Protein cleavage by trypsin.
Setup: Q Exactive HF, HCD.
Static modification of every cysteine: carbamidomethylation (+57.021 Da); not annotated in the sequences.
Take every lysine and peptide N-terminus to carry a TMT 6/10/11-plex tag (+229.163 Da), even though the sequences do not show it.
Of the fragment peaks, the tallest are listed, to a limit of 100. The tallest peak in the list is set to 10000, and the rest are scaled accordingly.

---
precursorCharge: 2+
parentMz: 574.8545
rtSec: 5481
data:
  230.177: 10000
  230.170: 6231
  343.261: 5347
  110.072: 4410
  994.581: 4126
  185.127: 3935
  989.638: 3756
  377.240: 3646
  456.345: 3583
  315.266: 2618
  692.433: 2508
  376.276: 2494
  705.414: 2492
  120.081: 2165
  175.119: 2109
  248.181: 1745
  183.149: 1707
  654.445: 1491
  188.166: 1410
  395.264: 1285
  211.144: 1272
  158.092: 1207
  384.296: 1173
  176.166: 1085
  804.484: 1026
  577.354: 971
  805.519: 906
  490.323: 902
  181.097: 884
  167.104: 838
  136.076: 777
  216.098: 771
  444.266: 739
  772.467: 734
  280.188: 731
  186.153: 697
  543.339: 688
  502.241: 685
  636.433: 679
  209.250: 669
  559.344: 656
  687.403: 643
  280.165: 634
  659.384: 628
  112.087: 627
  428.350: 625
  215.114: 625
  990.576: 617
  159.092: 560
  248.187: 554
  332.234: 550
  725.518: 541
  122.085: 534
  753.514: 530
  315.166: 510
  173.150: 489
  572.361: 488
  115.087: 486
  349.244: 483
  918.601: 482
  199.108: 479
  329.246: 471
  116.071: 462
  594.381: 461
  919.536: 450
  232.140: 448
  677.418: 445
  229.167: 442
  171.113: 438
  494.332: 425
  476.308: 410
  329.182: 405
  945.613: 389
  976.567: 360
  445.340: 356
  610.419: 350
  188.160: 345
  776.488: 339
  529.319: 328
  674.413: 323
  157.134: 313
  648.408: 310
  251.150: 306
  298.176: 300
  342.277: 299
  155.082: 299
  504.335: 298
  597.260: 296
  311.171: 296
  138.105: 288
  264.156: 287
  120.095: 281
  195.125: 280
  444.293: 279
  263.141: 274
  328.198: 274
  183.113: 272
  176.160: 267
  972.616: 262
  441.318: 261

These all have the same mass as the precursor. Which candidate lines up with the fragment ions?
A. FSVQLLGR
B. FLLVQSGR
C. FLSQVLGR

C; FLSQVLGR.

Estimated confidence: 99%
Marked peaks: 112.087 -> R-NH3 immonium; 120.081 -> F immonium; 158.092 -> y1-NH3; 175.119 -> y1; 215.114 -> y2-NH3; 230.170 -> cleaved tag; 232.140 -> y2; 328.198 -> y3-NH3; 349.244 -> a1; 377.240 -> b1; 444.293 -> y4; 490.323 -> b2; 559.344 -> b3-H2O; 577.354 -> b3; 659.384 -> y6; 677.418 -> a4; 687.403 -> b4-H2O; 705.414 -> b4; 772.467 -> y7; 776.488 -> a5; 804.484 -> b5